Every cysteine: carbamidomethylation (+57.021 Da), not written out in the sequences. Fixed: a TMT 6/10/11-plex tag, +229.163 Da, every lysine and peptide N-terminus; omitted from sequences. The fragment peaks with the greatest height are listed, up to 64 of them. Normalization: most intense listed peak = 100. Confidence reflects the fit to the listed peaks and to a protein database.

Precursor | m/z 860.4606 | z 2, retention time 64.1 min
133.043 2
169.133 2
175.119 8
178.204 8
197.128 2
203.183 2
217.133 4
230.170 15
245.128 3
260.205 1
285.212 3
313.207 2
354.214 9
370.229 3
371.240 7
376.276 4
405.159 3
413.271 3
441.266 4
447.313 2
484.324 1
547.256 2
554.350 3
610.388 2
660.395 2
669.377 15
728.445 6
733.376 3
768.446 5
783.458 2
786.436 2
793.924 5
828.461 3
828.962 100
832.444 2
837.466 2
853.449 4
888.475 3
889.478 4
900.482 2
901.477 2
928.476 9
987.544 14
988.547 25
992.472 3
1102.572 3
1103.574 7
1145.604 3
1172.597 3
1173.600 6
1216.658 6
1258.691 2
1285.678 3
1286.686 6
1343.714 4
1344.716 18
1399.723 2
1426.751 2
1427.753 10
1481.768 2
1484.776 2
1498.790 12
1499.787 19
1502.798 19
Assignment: M[Oxidation]GALDVCPFIPVR - 0.99
PTMs: oxidation on M1
Formula: C74[13C]4H127N18[15N]O20S2
Monoisotopic mass: 1718.9051 Da
Error: +0.9 ppm
Share of listed intensity explained: 31%
Cleavages seen: 9 of 12
Taxon: Mus musculus
Order not fixed by the main ion series: A3-L4, P8-F9, P11-V12
Ion assignments: {"Imm-C(cam)": 133.043, "y(1)": 175.119, "cleaved tag": 230.170, "y(3)-NH3": 354.214, "b(2)-CH4SO": 370.229, "y(3)": 371.240, "b(3)-CH4SO": 441.266, "y(4)": 484.324, "b(4)-CH4SO": 554.350, "b(5)-CH4SO": 669.377, "y(6)": 728.445, "b(5)": 733.376, "b(6)-CH4SO": 768.446, "precursor-CH4SO^2": 828.461, "b(6)": 832.444, "y(7)": 888.475, "b(7)-CH4SO": 928.476, "y(8)": 987.544, "b(7)": 992.472, "y(9)": 1102.572, "b(9)-CH4SO": 1172.597, "b(10)-CH4SO": 1285.678, "y(11)": 1286.686, "y(12)": 1343.714}

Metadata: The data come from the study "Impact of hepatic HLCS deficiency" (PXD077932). The sample comes from Mus musculus. Recorded for this sample: run type: fraction series; material: liver; genotype: Hlcs floxed; time: 24 h fasted; tmt mix: eGFP-injected control and iCre-injected Hlcs liver knockout; fraction: 5. Protease used: trypsin. The peptide ions were fragmented by HCD; the mass spectrometer was Orbitrap Fusion Lumos.